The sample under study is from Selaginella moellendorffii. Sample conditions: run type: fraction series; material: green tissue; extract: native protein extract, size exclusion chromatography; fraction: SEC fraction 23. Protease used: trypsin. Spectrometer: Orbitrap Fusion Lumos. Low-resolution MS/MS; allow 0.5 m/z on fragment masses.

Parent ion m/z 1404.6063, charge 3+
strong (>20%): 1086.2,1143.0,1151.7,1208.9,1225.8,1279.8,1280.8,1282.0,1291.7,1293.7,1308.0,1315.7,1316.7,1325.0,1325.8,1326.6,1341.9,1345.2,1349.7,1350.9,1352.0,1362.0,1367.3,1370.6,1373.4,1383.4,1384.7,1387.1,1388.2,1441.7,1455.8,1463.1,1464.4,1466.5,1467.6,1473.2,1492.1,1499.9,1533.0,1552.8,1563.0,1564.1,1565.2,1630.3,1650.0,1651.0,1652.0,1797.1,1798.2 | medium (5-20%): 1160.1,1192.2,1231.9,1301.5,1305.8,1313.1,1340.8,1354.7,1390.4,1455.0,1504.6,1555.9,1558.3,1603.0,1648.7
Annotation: none
Hits: not identified
Measured neutral mass: 4210.797 Da